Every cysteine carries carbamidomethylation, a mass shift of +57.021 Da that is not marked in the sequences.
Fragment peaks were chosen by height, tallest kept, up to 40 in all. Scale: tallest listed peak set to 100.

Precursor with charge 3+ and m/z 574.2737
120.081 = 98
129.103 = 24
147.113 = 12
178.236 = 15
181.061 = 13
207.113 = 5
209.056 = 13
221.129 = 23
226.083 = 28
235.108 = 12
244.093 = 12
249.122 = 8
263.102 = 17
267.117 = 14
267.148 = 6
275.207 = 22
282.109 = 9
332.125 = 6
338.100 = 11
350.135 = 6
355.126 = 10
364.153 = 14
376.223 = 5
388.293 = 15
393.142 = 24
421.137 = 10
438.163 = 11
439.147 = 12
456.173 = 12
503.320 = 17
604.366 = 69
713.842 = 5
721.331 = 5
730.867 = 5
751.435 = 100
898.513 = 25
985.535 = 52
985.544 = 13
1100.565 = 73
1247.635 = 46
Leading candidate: ENETFDSFFTDIKK - 0.99
PTMs: none | Formula: C78H113N17O27 | Theoretical neutral mass: 1719.7992 Da | Bonds covered: 11 of 13 | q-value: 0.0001 | Species: Trichoplusia ni
Annotation: imm F at 120.081, y1-H2O at 129.103, y1 at 147.113, int. SF-CO at 207.113, int. TF-CO at 221.129, b2-H2O at 226.083, int. SF at 235.108, b2 at 244.093, int. TF at 249.122, int. FD at 263.102, y2 at 275.207, int. FDS-H2O at 332.125, int. FDS at 350.135, b3-H2O at 355.126, int. TFD at 364.153, y6²⁺ at 376.223, y3 at 388.293, b4-H2O at 456.173, y4 at 503.320, y5 at 604.366, y6 at 751.435, y7 at 898.513, y8 at 985.535, y9 at 1100.565, y10 at 1247.635

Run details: The study's record names Spodoptera frugiperda and Trichoplusia ni. Proteogenomic resource study building genome assemblies and gene predictions for the insect cell lines Sf21 (Spodoptera frugiperda) and High Five (Trichoplusia ni). Deep proteomes of each cell line were acquired to validate predicted genes; there is no experimental treatment. The digesting enzyme was trypsin. Multiply charged fragments may be listed at their singly charged m/z, since the data were charge-deconvoluted.